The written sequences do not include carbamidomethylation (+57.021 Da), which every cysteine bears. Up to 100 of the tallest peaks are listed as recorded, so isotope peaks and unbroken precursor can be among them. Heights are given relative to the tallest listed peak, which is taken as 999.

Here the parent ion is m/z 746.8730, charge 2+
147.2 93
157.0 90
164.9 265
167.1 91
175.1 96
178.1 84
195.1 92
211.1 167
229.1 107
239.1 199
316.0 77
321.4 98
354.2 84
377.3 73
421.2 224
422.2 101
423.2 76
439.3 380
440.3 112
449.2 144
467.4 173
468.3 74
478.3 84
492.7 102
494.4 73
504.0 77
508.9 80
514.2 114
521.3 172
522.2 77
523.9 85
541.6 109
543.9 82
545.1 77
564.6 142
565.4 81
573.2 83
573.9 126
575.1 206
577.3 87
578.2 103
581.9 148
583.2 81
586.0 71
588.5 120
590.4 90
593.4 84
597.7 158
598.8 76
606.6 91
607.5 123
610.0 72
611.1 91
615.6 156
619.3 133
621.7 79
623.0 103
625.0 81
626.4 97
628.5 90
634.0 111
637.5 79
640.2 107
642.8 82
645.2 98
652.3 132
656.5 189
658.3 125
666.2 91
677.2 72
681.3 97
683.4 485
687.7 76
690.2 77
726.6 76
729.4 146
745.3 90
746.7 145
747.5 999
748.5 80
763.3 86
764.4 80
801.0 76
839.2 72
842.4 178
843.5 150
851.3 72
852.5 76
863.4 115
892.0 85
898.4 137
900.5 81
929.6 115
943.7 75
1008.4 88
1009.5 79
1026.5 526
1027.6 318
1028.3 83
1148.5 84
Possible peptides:
1) IDTHPSPSHSSTVK, 0.99
Modifications: none
Calculated mass: 1491.7318 Da
Precursor error: -0.2 ppm
Explained intensity: 18%
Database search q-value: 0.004
Source protein: THO complex subunit 2 (THOC2, Q8NI27)
Residues: 1412-1425
Measured neutral mass: 1491.731 Da
Stretches of unproven order: I1-D2, T3-H4, P7-S8, S10-V13
Ion assignments: {"147.2": "y1+ +K", "521.3": "y5+", "658.3": "y6+ +H", "842.4": "y8+ +PS", "929.6": "y9+ +S", "1026.5": "y10+ +P", "229.1": "b2+ +ID", "467.4": "b4+ +TH", "211.1": "b2-H2O+", "449.2": "b4-H2O+", "468.3": "b4+ 13C", "522.2": "y5+ 13C", "1027.6": "y10+ 13C"}

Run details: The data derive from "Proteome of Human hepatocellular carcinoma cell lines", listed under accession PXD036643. The biological material was derived from Homo sapiens. Experimental condition: run type: fraction series; strain: HCCLM3; material: cultured cells; health: hepatocellular carcinoma; medium: DMEM with 10% fetal bovine serum; extract: whole-cell lysate tryptic peptides, high-pH reversed-phase fractionated; fraction: 2. The protease used was trypsin. Spectra from Q Exactive HF, fragmentation method HCD. Fragment tolerance: 0.5 m/z.